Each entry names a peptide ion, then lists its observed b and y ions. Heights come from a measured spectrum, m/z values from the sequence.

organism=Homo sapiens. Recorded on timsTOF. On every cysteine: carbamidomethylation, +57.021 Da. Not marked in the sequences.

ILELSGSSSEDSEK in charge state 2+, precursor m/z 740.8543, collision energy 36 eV
[227.175, 10] b2;
[276.155, 8] y2;
[356.218, 80] b3;
[363.187, 10] y3;
[469.302, 30] b4;
[478.214, 17] y4;
[556.334, 32] b5;
[607.257, 18] y5;
[613.356, 7] b6;
[694.289, 14] y6;
[700.388, 9] b7;
[781.321, 28] y7;
[787.420, 13] b8;
[868.353, 19] y8;
[874.452, 4] b9;
[925.375, 10] y9;
[1003.494, 10] b10;
[1012.407, 100] y10;
[1118.521, 8] b11;
[1125.491, 52] y11;
[1205.553, 9] b12;
[1254.533, 14] y12;
[1367.617, 5] y13

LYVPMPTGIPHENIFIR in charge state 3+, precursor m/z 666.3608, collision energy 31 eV
[277.155, 26] b2;
[376.223, 19] b3;
[435.271, 35] y3;
[513.280, 27] y8(2+);
[662.398, 20] y5;
[668.342, 16] b12(2+);
[697.383, 100] y12(2+);
[725.363, 35] b13(2+);
[762.903, 50] y13(2+);
[791.441, 14] y6;
[811.430, 44] y14(2+);
[860.964, 30] y15(2+);
[942.495, 12] y16(2+);
[972.522, 41] b9;
[1025.553, 31] y8;
[1138.637, 22] y9;
[1195.658, 25] y10;
[1393.759, 10] y12

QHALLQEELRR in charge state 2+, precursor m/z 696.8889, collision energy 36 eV
[444.304, 38] y3;
[563.330, 70] b5;
[691.389, 100] b6;
[702.389, 34] y5;
[949.474, 29] b8;
[1056.616, 35] y8;
[1218.659, 38] b10

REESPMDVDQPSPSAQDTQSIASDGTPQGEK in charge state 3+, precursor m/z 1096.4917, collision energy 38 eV
[333.177, 100] y3;
[558.288, 76] y5;
[594.253, 30] b10(2+);
[686.296, 79] b12(2+);
[877.886, 46] b16(2+);
[989.453, 41] y10;
[1050.988, 51] y21(2+);
[1102.537, 40] y11;
[1187.500, 48] b10;
[1365.593, 32] b26(2+)

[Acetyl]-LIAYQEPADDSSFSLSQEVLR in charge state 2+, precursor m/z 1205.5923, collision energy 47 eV
[269.186, 57] b2;
[340.223, 54] b3;
[387.271, 79] y3;
[503.286, 97] b4;
[516.314, 26] y4;
[631.345, 77] b5;
[644.373, 100] y5;
[731.405, 59] y6;
[760.388, 78] b6;
[844.489, 46] y7;
[857.440, 43] b7;
[928.477, 49] b8;
[931.521, 98] y8;
[1078.589, 63] y9;
[1158.531, 26] b10;
[1245.563, 61] b11;
[1553.744, 73] y14;
[1650.797, 31] y15;
[1679.780, 61] b15

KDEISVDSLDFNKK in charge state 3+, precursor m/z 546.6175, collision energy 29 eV
[382.719, 24] y6(2+);
[483.748, 66] y8(2+);
[486.256, 35] b4;
[533.282, 100] y9(2+);
[536.319, 50] y4;
[573.288, 45] b5;
[633.340, 22] y11(2+);
[651.346, 40] y5;
[672.356, 58] b6;
[755.375, 37] y13(2+);
[764.430, 48] y6;
[787.383, 18] b7;
[851.462, 54] y7;
[966.489, 28] y8;
[1102.526, 39] b10